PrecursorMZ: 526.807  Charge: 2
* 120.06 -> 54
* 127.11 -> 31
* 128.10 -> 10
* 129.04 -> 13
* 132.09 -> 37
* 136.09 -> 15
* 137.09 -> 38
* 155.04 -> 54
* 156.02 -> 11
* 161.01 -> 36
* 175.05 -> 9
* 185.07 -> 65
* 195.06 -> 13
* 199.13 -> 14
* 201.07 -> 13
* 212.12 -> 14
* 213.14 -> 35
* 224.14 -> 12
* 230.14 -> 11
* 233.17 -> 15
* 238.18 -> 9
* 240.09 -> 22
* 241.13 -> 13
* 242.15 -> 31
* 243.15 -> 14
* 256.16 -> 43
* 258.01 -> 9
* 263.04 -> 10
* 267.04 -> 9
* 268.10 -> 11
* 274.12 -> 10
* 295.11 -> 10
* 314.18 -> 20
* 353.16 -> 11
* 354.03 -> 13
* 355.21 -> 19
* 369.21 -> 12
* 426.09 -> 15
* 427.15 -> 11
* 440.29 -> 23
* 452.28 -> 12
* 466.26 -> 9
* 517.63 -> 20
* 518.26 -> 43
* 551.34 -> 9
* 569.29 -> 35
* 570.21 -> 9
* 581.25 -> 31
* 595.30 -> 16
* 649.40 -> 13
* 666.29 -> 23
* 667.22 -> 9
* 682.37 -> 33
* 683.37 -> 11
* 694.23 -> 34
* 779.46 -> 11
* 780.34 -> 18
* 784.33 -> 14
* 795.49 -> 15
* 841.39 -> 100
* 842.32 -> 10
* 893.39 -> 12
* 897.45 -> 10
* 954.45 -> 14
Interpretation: QELLEALTK[Label:13C(6)15N(2)], high, 99%
Theoretical neutral mass: 1051.6005 Da; Matched intensity: 36%; Bond coverage: 7 of 8; Order not shown by the fragments: Q1-E2
Peak assignments: y_1 (155.04) | y_2 (256.16) | y_3 (369.21) | y_4 (440.29) | y_5 (569.29) | y_6 (682.37) | y_7 (795.49) | b_2 (258.01) | y_1-H2O (137.09) | y_2-H2O (238.18) | y_5-H2O (551.34) | b_2-H2O (240.09) | b_3-H2O (353.16) | b_4-H2O (466.26) | b_5-H2O (595.30) | b_6-H2O (666.29) | b_7-H2O (779.46) | b_7-NH3 (780.34) | a_2 (230.14) | prec-H2O^2 (518.26) | y_5+i (570.21) | b_6-H2O+i (667.22) | y_6+i (683.37)

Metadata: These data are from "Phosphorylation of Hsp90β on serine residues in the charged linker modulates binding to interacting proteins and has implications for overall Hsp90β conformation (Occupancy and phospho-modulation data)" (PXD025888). Sample organism: Homo sapiens. The instrument used was Orbitrap Fusion. MS2 resolution: low (0.5 m/z tolerance).